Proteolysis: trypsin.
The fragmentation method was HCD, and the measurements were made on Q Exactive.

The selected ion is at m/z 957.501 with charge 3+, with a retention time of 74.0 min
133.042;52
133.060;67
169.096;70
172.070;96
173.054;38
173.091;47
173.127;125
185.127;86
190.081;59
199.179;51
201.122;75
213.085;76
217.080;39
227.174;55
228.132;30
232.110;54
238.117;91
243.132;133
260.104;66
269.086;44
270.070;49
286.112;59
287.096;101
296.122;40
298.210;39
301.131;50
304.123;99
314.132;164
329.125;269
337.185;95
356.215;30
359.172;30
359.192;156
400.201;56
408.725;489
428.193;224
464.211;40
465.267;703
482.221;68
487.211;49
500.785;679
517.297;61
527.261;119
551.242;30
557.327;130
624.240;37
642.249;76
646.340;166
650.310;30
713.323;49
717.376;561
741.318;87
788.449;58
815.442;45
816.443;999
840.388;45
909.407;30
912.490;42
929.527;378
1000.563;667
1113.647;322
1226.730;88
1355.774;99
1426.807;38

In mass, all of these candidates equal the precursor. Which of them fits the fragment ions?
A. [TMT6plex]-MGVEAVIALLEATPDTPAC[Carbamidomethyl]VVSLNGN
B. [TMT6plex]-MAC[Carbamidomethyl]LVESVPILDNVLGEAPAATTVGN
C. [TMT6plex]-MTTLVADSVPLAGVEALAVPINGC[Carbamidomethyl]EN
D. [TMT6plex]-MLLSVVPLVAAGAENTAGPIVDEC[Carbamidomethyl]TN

A = [TMT6plex]-MGVEAVIALLEATPDTPAC[Carbamidomethyl]VVSLNGN. Matched b and y ion counts: 13 for A, 2 for B, 1 for C and 1 for D.

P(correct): 99%
Annotation: 133.060 y1 | 190.081 y2 | 304.123 y3 | 517.297 b3 | 646.340 b4 | 717.376 b5 | 816.443 b6 | 929.527 b7 | 1000.563 b8 | 1113.647 b9 | 1226.730 b10 | 1355.774 b11 | 1426.807 b12 | 172.070 y2-H2O | 173.054 y2-NH3 | 286.112 y3-H2O | 287.096 y3-NH3 | 487.211 y5-NH3 | 788.449 a6 | 169.096 internal-PA | 173.091 internal-AT | 173.127 internal-SL-CO | 185.127 internal-IA | 199.179 internal-LL-CO | 201.122 internal-SL | 213.085 internal-PD | 217.080 internal-DT | 227.174 internal-LL | 228.132 internal-LN | 232.110 internal-C[Carbamidomethyl]V-CO | 243.132 internal-LE | 260.104 internal-C[Carbamidomethyl]V | 296.122 internal-TPD-H2O | 298.210 internal-IAL | 314.132 internal-TPD | 329.125 internal-PAC[Carbamidomethyl] | 356.215 internal-LLE | 359.172 internal-C[Carbamidomethyl]VV | 428.193 internal-PAC[Carbamidomethyl]V | 482.221 internal-PDTPA | 527.261 internal-PAC[Carbamidomethyl]VV | 642.249 internal-PDTPAC[Carbamidomethyl] | 133.042 imm(C(cam))